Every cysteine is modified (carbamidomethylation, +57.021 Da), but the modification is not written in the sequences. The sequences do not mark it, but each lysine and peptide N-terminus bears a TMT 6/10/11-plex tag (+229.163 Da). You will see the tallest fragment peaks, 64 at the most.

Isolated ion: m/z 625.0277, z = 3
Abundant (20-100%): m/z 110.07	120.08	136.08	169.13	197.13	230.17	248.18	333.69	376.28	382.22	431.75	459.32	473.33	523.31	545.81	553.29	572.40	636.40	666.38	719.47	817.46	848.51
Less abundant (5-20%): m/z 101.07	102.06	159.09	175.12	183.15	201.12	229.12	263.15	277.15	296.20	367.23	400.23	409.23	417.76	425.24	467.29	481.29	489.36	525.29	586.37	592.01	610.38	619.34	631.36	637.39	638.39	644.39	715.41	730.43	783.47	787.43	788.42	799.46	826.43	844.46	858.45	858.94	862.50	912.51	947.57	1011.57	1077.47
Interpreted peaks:
376.28 y1 +K
523.31 y2 +M(ox)
636.40 y3 +L
912.51 y5 +EF
1011.57 y6 +V
553.29 b3 +EGH
277.15 b3++
666.38 b4 +L
333.69 b4++
382.22 b5++ +P
862.50 b6 +V
431.75 b6++
481.29 b7++ +V
545.81 b8++ +E
619.34 b9++ +F
459.32 y2-CH4SO
572.40 y3-CH4SO
719.47 y4-CH4SO
848.51 y5-CH4SO
947.57 y6-CH4SO
525.29 a3
638.39 a4
169.13 internal PV-CO
197.13 internal PV
201.12 internal VE-CO
229.12 internal VE
296.20 internal PVV
425.24 internal PVVE
102.06 immonium E
110.07 immonium H
120.08 immonium F
230.17 intact tag
Candidate: EGHLPVVEFLM(ox)K (prob. 99%)
PTMs: oxidation on M11; Chemical formula: C81[13C]8H143N17[15N]2O22S; Monoisotopic mass: 1872.0585 Da; Explained intensity: 69%; Bond coverage: 9 of 11; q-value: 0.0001; Organism: Rattus norvegicus; Precursor neutral mass: 1872.061 Da; Order not fixed by the main ion series: E1-H3

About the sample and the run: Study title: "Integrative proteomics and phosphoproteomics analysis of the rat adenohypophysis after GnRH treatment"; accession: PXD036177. The biological source of the sample is Rattus norvegicus. Sample details: material: adenohypophysis; multiplexed conditions: negative control and GnRH (gonadorelin) treated. enzyme=trypsin. Instrument: Q Exactive HF (fragmentation by HCD).